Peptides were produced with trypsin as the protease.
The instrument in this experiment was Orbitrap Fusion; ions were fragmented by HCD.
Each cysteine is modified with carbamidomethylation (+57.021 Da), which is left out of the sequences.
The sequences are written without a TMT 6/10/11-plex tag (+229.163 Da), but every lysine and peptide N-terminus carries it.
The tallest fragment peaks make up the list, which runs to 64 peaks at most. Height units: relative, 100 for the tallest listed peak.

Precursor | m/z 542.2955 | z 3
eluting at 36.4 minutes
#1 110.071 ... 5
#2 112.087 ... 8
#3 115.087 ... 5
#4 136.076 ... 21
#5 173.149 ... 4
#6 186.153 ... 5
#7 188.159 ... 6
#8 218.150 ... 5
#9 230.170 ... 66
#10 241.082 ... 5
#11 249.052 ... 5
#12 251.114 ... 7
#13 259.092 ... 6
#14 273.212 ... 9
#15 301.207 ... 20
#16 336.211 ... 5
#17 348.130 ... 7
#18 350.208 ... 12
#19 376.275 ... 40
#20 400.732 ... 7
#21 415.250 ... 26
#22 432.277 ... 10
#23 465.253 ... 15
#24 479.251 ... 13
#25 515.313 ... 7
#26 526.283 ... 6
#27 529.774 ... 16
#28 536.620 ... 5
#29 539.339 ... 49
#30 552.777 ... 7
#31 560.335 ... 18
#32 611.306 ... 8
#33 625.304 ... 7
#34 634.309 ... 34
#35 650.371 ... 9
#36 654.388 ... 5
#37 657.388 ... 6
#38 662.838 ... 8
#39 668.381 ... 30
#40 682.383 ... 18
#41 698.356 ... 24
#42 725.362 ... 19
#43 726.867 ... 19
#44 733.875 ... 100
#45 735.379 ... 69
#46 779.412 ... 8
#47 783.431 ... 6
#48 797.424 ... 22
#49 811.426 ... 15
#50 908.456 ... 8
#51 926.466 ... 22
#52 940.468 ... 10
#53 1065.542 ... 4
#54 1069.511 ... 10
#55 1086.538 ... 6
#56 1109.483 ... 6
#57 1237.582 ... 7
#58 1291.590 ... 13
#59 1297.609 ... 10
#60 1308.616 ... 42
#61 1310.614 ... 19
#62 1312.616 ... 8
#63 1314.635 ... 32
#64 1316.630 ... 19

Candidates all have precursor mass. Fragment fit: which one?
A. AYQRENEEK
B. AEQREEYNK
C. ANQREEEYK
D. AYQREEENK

(C)
The b and y ions that match come to 4 for A, 4 for B, 12 for C and 4 for D.

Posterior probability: 0.99
Fragment annotation:
y1: 376.275
y2: 539.339
y3: 668.381
y4: 797.424
y5: 926.466
y8²⁺: 662.838
b1: 301.207
b2: 415.250
b4²⁺: 350.208
b6²⁺: 479.251
b7: 1086.538
b8²⁺: 625.304
y3-H2O: 650.371
y4-H2O: 779.412
y5-H2O: 908.456
y6-NH3: 1065.542
b3-NH3: 526.283
b4-NH3: 682.383
b5-NH3: 811.426
b6-NH3: 940.468
b7-NH3: 1069.511
a1: 273.212
a3: 515.313
parent-NH3³⁺: 536.620
Imm-R-NH3: 112.087
Imm-Y: 136.076
whole tag: 230.170